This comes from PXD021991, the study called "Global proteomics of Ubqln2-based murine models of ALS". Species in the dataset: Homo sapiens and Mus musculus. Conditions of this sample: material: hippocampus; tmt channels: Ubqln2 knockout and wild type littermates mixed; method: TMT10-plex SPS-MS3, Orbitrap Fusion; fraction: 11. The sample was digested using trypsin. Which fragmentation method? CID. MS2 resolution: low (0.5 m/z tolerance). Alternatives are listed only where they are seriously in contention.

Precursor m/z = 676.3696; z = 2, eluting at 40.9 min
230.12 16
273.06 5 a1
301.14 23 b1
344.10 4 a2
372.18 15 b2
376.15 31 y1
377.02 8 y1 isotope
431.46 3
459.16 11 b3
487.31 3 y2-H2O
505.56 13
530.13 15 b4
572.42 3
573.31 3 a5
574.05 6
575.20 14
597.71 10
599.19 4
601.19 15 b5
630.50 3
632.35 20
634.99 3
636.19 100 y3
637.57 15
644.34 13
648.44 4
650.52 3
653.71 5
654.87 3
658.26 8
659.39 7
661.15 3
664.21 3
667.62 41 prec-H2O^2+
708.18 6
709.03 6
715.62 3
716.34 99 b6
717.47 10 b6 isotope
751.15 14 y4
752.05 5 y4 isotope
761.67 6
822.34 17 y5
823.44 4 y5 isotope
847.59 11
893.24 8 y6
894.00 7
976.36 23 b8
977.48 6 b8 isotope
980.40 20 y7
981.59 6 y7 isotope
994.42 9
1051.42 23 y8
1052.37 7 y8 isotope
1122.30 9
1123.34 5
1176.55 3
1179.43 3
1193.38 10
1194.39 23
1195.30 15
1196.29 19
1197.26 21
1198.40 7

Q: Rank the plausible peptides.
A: [TMT6plex]-AASAADMEK[TMT6plex]
Match confidence: 99%
Lower-ranked matches: none in contention

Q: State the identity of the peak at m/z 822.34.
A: Identity of m/z 822.34: y5 - the last 5 residues (ADMEK), charge 1+.

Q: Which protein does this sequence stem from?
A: Brain-enriched guanylate kinase-associated (Begain, F8WIG2, Mus musculus), residues 14 to 22.

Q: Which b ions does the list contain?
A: b1, b2, b3, b4, b5, b6 and b8.